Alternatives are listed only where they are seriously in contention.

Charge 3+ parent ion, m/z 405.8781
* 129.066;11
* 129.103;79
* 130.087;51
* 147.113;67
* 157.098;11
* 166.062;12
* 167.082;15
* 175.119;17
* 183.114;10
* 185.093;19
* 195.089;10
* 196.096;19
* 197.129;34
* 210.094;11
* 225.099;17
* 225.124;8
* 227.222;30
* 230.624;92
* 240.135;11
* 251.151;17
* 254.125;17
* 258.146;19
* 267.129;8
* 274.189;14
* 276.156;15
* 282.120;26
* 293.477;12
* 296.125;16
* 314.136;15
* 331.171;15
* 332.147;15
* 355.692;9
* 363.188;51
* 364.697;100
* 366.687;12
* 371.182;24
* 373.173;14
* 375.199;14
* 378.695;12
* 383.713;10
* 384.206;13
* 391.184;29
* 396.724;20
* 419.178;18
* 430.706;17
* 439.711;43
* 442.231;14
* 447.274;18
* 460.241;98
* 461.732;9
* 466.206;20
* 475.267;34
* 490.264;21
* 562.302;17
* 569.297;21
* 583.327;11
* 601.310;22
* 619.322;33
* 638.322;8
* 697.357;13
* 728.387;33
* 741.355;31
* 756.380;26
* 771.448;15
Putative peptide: (pyro)-QLIHSGHPSEK
Conf.: 99%
Modifications: cyclisation to pyroglutamate on the N-terminus
Theoretical neutral mass: 1214.6044 Da
Precursor error: +6.6 ppm
Intensity explained: 67%
Bond coverage: 9 of 10
Protein: Spectrin beta chain (sptbn1, A0AB13A3L2)
Location: 835-845
Taxon: Danio rerio
Residues whose order the peaks leave open: Q1-L2
Matched peaks:
ion	m/z
y1-H2O+	129.10
y1-NH3+	130.09
y1+	147.11
int(PS-CO)	157.10
int(PS-H2O)	167.08
int(PS)	185.09
int(GH)	195.09
a2+	197.13
int(HS)	225.10
b2+	225.12
y4++	230.62
int(IH)	251.15
y2-H2O+	258.15
y2+	276.16
int(HSG)	282.12
y8+++	293.48
int(PSE-H2O)	296.13
int(PSE)	314.14
y9+++	331.17
y3+	363.19
y7++	371.18
b7++	378.70
int(HSGH)	419.18
y8-H2O++	430.71
y8++	439.71
y4-H2O+	442.23
a4+	447.27
y4+	460.24
b9-H2O++	461.73
b4+	475.27
b5+	562.30
b6-H2O+	601.31
b6+	619.32
a7+	728.39
y7+	741.36
b7+	756.38

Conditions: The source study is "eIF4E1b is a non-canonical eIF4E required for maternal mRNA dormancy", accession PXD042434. Sample source (organism): Danio rerio. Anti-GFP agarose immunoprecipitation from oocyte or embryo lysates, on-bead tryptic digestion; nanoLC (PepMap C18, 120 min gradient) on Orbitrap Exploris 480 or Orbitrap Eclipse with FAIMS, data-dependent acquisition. The proteins underwent trypsin digestion. Fragmentation by HCD.